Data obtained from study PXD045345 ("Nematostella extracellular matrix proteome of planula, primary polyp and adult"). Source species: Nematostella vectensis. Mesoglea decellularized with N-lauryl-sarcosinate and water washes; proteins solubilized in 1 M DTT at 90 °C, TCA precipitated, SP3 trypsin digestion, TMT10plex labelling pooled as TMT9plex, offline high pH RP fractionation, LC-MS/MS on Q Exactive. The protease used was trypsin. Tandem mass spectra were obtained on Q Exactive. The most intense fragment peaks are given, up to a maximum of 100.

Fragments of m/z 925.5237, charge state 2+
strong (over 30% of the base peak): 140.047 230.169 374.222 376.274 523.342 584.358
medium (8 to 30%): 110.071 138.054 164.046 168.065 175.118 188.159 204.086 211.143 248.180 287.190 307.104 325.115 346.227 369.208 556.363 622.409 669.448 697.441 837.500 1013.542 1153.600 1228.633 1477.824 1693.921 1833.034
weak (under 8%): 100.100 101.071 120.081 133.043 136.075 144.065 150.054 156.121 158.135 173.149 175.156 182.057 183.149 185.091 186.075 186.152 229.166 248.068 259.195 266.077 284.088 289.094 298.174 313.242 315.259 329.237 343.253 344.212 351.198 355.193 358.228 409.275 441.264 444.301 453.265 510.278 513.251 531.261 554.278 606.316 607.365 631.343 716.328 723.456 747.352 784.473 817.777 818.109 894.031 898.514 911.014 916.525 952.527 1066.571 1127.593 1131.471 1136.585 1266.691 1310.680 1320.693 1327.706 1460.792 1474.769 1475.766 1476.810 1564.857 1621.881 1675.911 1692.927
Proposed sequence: (+229.16)-GSPLISNDNTVFK(+229.16)
Estimated confidence: 99%
Mods: a TMT 6/10/11-plex tag on the N-terminus and a TMT 6/10/11-plex tag on K13
Molecular formula: C77[13C]8H138N18[15N]2O25
Precursor error: -1.2 ppm
Bonds covered: 11 of 12
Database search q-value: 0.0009
Protein match: Dolichyl-diphosphooligosaccharide--protein glycosyltransferase subunit 2 (NEMVEDRAFT_v1g245416, A7SI16)
Position in protein: 276-288
Protein's organism: Nematostella vectensis
Residues whose order the peaks leave open: P3-L4
Annotation: 120.081 -> imm. F | 230.169 -> intact tag | 259.195 -> a1 | 287.190 -> b1 | 298.174 -> int(SPL) | 346.227 -> a2 | 374.222 -> b2 | 376.274 -> y1 | 453.265 -> b3-H2O | 523.342 -> y2 | 556.363 -> a4 | 584.358 -> b4 | 622.409 -> y3 | 669.448 -> a5 | 697.441 -> b5 | 723.456 -> y4 | 784.473 -> b6 | 837.500 -> y5 | 898.514 -> b7 | 952.527 -> y6 | 1013.542 -> b8 | 1066.571 -> y7 | 1127.593 -> b9 | 1153.600 -> y8 | 1228.633 -> b10 | 1266.691 -> y9 | 1310.680 -> b11-NH3 | 1327.706 -> b11 | 1474.769 -> b12 | 1476.810 -> y11